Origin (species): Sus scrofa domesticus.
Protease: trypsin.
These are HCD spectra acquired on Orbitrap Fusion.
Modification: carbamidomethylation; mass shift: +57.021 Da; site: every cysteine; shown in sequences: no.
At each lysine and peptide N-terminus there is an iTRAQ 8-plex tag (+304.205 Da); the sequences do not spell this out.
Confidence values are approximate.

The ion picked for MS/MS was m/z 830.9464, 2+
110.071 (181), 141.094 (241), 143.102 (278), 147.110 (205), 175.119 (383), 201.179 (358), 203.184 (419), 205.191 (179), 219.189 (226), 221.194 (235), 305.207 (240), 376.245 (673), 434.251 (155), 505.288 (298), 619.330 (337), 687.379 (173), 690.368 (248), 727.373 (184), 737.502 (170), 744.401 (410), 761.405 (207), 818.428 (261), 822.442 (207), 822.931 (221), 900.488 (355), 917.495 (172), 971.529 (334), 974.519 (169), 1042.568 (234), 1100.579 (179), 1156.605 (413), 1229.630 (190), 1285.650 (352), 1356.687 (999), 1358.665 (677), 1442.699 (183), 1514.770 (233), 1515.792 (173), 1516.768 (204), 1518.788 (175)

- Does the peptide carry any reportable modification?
  No reportable modification.

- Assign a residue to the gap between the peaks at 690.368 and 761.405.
  The gap is 71.037, which matches alanine (A), residue mass 71.037.

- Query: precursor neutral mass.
  Evaluating 2 × (m/z − 1.00728) gives 1659.878 Da.

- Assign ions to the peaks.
  175.119  y1
376.245  b1
505.288  b2
619.330  b3
687.379  y7
690.368  b4
727.373  y8-NH3
744.401  y8
761.405  b5
818.428  b6
822.442  precursor-NH3^2
900.488  y10
917.495  b7
971.529  y11
974.519  b8
1042.568  y12
1156.605  y13
1229.630  b11
1285.650  y14

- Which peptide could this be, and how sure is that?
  {"AENAAGVGPASGISR": 0.99}

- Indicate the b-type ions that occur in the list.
  b1, b2, b3, b4, b5, b6, b7, b8 and b11.

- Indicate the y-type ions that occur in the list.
  y1, y7, y8, y10, y11, y12, y13 and y14.

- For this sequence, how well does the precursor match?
  The computed m/z is 830.9496; the error is therefore -3.9 ppm.

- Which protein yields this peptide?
  Titin (A0A480SN35), residues 23004 to 23018; it is shared, with other genes numbering 18.